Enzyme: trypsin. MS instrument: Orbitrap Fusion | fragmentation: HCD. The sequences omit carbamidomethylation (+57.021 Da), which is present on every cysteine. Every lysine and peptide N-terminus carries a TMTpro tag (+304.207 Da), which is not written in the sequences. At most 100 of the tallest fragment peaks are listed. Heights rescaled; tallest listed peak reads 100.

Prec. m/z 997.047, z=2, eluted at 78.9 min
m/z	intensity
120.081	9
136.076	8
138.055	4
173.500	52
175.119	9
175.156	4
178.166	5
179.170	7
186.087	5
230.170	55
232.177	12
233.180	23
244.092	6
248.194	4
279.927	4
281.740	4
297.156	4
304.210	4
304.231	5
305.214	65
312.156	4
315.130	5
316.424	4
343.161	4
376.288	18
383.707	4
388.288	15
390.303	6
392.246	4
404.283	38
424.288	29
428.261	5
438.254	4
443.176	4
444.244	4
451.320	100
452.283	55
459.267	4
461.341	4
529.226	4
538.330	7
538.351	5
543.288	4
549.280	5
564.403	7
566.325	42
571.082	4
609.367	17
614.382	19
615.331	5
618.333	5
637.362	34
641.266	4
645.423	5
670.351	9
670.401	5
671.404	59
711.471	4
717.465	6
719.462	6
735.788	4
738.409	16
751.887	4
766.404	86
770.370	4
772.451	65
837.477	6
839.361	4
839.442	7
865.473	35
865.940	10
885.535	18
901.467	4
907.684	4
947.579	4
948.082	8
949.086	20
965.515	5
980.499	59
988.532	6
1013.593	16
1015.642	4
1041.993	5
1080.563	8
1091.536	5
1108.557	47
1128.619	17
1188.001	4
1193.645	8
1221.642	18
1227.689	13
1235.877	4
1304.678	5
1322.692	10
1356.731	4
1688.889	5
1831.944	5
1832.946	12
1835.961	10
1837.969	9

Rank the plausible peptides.
1. FNAEVDQITGYK - 0.99

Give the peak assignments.
120.081 immonium F; 136.076 immonium Y; 186.087 internal NA; 244.092 internal DQ; 305.214 intact tag; 315.130 internal NAE; 343.161 internal VDQ; 424.288 a1; 451.320 y1; 452.283 b1; 538.330 a2; 566.325 b2; 609.367 a3; 614.382 y2; 637.362 b3; 670.351 y9-NH3²⁺; 671.404 y3; 738.409 a4; 766.404 b4; 772.451 y4; 837.477 a5; 865.473 b5; 885.535 y5; 980.499 b6; 988.532 precursor-NH3²⁺; 1013.593 y6; 1080.563 a7; 1091.536 b7-NH3; 1108.557 b7; 1128.619 y7; 1193.645 a8; 1221.642 b8; 1227.689 y8; 1304.678 b9-H2O; 1322.692 b9; 1356.731 y9

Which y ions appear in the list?
y1, y2, y3, y4, y5, y6, y7, y8 and y9.

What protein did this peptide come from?
cGMP-specific 3',5'-cyclic phosphodiesterase (Pde5a, O54735), residues 209 to 220; number of other genes with the same peptide: 1.

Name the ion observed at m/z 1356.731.
Peak at m/z 1356.731, assigned y9: the last 9 residues (EVDQITGYK), charge 1+.